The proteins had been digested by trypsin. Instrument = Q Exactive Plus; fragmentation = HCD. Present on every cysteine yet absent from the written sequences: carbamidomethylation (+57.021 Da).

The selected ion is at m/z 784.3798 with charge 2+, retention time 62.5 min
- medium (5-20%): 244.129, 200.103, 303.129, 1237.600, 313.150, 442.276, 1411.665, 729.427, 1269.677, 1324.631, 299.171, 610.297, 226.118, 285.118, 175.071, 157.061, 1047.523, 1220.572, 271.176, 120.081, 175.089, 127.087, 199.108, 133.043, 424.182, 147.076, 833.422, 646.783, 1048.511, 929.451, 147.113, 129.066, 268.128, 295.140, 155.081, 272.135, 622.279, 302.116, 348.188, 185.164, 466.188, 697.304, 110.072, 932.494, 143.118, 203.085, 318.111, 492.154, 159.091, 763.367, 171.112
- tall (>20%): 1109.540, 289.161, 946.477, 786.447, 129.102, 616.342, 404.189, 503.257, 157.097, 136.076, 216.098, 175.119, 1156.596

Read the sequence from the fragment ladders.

Converting the precursor at m/z 784.3798 (2+) to neutral mass gives 1566.745 Da.

y ladder (C-terminus first), start = water + proton (19.018):
y1 175.119: +156.101 = R
y2 289.161: +114.042 = N
y3 404.189: +115.028 = D
y4 503.257: +99.068 = V
y5 616.342: +113.085 = L/I
y6 729.427: +113.085 = L/I
y7 786.447: +57.020 = G
y8 946.477: +160.030 = C(+57.02)
y9 1109.540: +163.063 = Y
y10 1237.600: +128.060 = Q
y11 1324.631: +87.031 = S
y12 1411.665: +87.034 = S
Taking the last y ion from MH+ leaves 156.09 = a gap that may be R, or G + V (this step gives no order)

b series, reading in from the N-terminus, initial value a proton (1.007):
b? 157.097: +156.090 = a gap that may be R, or G + V (this step gives no order)
b? 244.129: +87.032 = S
b? 622.279: +378.150 = a stretch that the mass alone does not identify

These singly charged ions give only part of the sequence: <gap 156.090>SSQYCGLLVDNR. Any L could be I.

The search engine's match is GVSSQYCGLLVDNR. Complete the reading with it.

The gap of 156.090 is GV, calculated 156.090.
Calculated mass 1566.746 Da; observed 1566.745 Da.

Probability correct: 99%
Identified fragments: 175.119 y1 +R | 289.161 y2 +N | 404.189 y3 +D | 503.257 y4 +V | 616.342 y5 +L | 729.427 y6 +L | 786.447 y7 +G | 946.477 y8 +C | 1109.540 y9 +Y | 1237.600 y10 +Q | 1324.631 y11 +S | 1411.665 y12 +S | 157.097 b2 +GV | 244.129 b3 +S | 622.279 b6 +SQY | 272.135 y2-NH3 | 929.451 y8-NH3 | 1220.572 y10-NH3 | 610.297 y10-H2O(2+) | 226.118 b3-H2O | 313.150 b4-H2O | 129.102 a2 | 143.118 GL-CO internal | 147.076 SS-CO internal | 157.061 SS-H2O internal | 171.112 GL internal | 175.071 SS internal | 216.098 SQ internal | 285.118 SSQ-H2O internal | 303.129 SSQ internal | 133.043 C(cam) immonium | 136.076 Y immonium